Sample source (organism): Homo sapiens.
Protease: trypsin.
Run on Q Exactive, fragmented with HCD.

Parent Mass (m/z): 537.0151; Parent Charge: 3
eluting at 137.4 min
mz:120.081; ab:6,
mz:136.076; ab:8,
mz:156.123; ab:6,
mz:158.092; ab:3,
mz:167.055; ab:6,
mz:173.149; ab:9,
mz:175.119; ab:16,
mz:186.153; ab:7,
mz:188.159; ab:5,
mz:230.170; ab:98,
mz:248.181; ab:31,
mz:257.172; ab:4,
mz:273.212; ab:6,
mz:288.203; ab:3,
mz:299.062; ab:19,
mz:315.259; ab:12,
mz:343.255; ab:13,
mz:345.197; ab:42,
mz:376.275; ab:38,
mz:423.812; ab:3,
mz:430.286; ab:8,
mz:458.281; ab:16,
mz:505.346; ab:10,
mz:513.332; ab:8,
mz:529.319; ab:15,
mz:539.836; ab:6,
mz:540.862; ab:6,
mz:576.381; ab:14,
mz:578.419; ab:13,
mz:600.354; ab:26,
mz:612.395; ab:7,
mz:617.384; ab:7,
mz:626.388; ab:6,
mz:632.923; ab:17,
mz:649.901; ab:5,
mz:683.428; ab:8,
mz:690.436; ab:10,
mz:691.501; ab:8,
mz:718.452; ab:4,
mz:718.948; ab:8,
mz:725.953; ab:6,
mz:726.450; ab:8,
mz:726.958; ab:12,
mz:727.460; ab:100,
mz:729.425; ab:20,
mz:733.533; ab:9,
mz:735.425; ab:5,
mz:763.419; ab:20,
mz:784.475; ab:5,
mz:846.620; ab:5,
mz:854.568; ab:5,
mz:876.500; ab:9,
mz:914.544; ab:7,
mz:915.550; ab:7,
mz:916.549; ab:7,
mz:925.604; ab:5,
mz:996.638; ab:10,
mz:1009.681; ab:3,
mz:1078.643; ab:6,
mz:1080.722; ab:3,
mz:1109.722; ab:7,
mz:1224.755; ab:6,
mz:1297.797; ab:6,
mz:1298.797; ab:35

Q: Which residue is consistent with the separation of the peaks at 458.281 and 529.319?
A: A residue mass of 71.037, that of alanine (A), matches the observed gap of 71.038.

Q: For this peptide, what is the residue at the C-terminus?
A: Residue: lysine (K).

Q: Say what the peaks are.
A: y1 +K(tmt) = 376.275, y2 +K(tmt) = 733.533, y3 +I = 846.620, y3^2 = 423.812, y4 +Y = 1009.681, y4^2 = 505.346, y5 +A = 1080.722, y5^2 = 540.862, y6^2 +A = 576.381, y7^2 +I = 632.923, b1 +(tmt)-D = 345.197, b2 +I = 458.281, b3 +A = 529.319, b4 +A = 600.354, b5 +Y = 763.419, b6 +I = 876.500, b7^2 +K(tmt) = 617.384, a2 = 430.286, a5 = 735.425, immonium Y = 136.076, cleaved tag = 230.170

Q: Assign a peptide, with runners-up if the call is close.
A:
1. (tmt)-DIAAYIK(tmt)K(tmt) (0.99)

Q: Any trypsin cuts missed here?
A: 1: after K7.